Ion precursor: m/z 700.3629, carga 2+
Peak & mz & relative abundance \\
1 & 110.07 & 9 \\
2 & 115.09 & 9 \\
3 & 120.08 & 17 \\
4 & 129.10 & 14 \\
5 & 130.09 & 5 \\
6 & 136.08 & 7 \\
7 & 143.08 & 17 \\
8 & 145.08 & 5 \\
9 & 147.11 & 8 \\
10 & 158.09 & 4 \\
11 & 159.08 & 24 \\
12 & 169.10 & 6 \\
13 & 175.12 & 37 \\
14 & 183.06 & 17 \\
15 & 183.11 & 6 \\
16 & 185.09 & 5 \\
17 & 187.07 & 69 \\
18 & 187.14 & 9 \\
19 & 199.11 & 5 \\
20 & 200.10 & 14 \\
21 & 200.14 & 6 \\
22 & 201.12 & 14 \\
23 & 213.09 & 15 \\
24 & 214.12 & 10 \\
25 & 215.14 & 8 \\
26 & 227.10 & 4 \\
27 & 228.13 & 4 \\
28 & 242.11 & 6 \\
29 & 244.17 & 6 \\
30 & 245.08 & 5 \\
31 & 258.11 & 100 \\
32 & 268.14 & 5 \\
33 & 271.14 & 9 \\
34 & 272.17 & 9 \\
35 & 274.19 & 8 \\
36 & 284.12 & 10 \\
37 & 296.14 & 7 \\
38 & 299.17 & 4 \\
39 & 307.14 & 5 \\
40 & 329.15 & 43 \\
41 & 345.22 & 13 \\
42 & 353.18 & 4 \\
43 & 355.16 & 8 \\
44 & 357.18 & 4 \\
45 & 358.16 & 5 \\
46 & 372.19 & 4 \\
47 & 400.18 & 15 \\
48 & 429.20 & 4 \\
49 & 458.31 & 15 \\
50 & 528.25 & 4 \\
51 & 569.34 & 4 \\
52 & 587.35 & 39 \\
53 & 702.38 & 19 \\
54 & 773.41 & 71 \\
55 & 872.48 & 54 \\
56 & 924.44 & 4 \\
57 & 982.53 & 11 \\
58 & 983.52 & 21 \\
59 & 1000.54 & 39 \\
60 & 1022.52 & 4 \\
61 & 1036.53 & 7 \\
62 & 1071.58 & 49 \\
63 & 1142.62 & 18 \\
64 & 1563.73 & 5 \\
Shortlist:
* DAAAAQVADELAVR (secure)
Chemical formula: C58H98N18O22
Error: +0.7 ppm
Bonds covered: 12 of 13
From protein: LOW QUALITY PROTEIN: rho GTPase-activating protein 4 (LOC118267469, A0A9R0EUL6)
Protein positions: 355-368
Taxon: Spodoptera frugiperda
Residues whose order the peaks leave open: D1-A2
Matched peaks:
b(3)	258.11
y(7)	773.41
b(2)	187.07
y(8)	872.48
y(10)	1071.58
b(4)	329.15
y(9)	1000.54
y(5)	587.35
y(1)	175.12
a(2)	159.08
y(9)-NH3	983.52
y(6)	702.38
y(11)	1142.62
int(AA)	143.08
y(4)	458.31
b(5)	400.18
int(AQ)	200.10
y(3)	345.22
y(9)-H2O	982.53
int(AAA)	214.12
int(AAQ)	271.14
int(AA-CO)	115.09
y(2)	274.19
int(QV-CO)	200.14
int(DEL)	358.16
int(DE)	245.08
b(6)	528.25
int(QV)	228.13
int(AQV)	299.17
int(ADEL)	429.20
y(1)-NH3	158.09
y(5)-H2O	569.34
a(5)	372.19

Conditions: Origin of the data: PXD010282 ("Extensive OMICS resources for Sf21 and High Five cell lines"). Organisms in this study: Spodoptera frugiperda and Trichoplusia ni. Experimental condition: strain: Sf21; material: cells; extract: tryptic peptides, high pH reversed-phase prefractionated; method: MaxQuant Andromeda peak list, HCD FTMS. Peptides were produced with trypsin as the protease. Note that fragments of known charge are reported as if singly charged.